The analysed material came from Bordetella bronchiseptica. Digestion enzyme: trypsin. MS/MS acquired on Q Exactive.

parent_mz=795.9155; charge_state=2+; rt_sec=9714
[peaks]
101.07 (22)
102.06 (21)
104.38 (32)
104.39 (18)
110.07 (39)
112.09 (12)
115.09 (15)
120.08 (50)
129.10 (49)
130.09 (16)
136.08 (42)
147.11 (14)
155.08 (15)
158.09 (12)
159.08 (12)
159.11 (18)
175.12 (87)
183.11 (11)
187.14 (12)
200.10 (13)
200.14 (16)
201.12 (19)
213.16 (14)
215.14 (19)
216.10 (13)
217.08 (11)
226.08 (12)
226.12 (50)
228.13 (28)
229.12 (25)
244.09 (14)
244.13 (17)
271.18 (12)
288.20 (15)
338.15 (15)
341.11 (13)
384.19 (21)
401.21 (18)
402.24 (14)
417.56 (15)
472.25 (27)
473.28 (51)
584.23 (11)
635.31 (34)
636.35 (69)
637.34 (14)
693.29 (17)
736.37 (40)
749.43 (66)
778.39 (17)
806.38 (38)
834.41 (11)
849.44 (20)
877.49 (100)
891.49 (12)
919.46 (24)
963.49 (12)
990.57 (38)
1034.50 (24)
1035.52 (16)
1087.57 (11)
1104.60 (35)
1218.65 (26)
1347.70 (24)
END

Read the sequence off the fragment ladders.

The uncharged mass of the precursor at m/z 795.9155 (2+) is 1589.816 Da.

y ladder, read from the C-terminal end, beginning with water plus a proton (19.018):
y1 175.12: +156.10 = R
y2 288.20: +113.08 = L/I
y3 402.24: +114.04 = N
y4 473.28: +71.04 = A
y5 636.35: +163.07 = Y
y6 749.43: +113.08 = L/I
y7 877.49: +128.06 = Q
y8 990.57: +113.08 = L/I
y9 1104.60: +114.03 = N
y10 1218.65: +114.05 = N
y11 1347.70: +129.05 = E
Between the last y ion and the whole peptide (MH+): 243.12 = a gap consistent with D + K, or R + S

Together the steps give <243.12>ENNLQLYANLR, with each open stretch written as its mass. L stands for leucine or isoleucine, which have the same mass.

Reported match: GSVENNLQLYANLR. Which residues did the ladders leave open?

243.12 Da is GSV, whose residues add up to 243.122.
Whole peptide: calculated 1589.816 Da, measured 1589.816.

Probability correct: 0.99
Marked peaks: 175.12 -> y1; 288.20 -> y2; 402.24 -> y3; 473.28 -> y4; 636.35 -> y5; 749.43 -> y6; 877.49 -> y7; 990.57 -> y8; 1104.60 -> y9; 1218.65 -> y10; 1347.70 -> y11; 244.13 -> b3; 158.09 -> y1-NH3; 271.18 -> y2-NH3; 1087.57 -> y9-NH3; 226.12 -> b3-H2O; 584.23 -> b6-NH3; 200.14 -> internal NL-CO; 201.12 -> internal VE-CO; 216.10 -> internal EN-CO; 226.08 -> internal EN-H2O; 228.13 -> internal NL; 229.12 -> internal VE; 244.09 -> internal EN; 101.07 -> Q immonium; 102.06 -> E immonium; 112.09 -> R-NH3 immonium; 136.08 -> Y immonium